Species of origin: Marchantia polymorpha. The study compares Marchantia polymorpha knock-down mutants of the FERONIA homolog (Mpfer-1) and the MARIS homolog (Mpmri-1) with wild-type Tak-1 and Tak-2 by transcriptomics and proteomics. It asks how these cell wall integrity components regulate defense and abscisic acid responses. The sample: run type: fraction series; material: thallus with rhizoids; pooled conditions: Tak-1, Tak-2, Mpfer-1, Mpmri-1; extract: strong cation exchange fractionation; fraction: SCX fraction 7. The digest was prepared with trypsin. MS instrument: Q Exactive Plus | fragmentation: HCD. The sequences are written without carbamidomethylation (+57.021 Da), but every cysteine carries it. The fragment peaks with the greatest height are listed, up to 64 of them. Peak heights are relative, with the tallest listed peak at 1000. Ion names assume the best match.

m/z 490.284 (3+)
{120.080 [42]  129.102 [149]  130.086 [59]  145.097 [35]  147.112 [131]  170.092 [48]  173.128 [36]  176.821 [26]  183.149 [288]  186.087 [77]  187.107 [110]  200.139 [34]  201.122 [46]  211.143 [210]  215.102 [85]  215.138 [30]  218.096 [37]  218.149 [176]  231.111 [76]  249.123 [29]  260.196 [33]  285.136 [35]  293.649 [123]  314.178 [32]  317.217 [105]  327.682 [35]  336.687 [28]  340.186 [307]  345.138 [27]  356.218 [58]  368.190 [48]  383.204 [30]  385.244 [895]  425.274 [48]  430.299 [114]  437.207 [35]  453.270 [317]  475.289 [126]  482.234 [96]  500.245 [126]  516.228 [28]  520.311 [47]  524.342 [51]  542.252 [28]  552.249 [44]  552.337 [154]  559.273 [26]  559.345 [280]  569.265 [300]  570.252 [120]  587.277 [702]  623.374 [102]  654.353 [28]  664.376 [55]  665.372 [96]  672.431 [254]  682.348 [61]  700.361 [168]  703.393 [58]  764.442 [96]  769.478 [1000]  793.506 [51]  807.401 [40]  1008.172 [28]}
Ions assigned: 147.112 (y1+); 218.149 (y2+); 317.217 (y3+); 430.299 (y4+); 559.345 (y5+); 672.431 (y6+); 769.478 (y7+); 385.244 (y7++); 314.178 (b3+); 500.245 (b5+); 587.277 (b6+); 700.361 (b7+); 129.102 (y1-H2O+); 130.086 (y1-NH3+); 200.139 (y2-H2O+); 201.122 (y2-NH3+); 368.190 (b4-NH3+); 482.234 (b5-H2O+); 569.265 (b6-H2O+); 570.252 (b6-NH3+); 285.136 (b6-H2O++); 682.348 (b7-H2O+); 183.149 (internal-IP-CO); 186.087 (internal-NA); 211.143 (internal-IP); 340.186 (internal-PLE); 345.138 (internal-AADS); 356.218 (internal-LEL); 453.270 (internal-IPLE); 552.337 (internal-PLELV); 623.374 (internal-PLELVA)
Best candidate: KNAADSIPLELVAK
Confidence: 99%
Formula: C65H113N17O21 | Intensity explained: 79% | Cleavages seen: 10 of 13 | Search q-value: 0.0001 | Protein: Eukaryotic translation initiation factor 3 subunit K (Mp_5g18860, A0AAF6BJW0) | Location: 208-221 | Organism: Marchantia polymorpha | Precursor neutral mass: 1467.830 Da | Order not shown by the fragments: K1-A3, A4-D5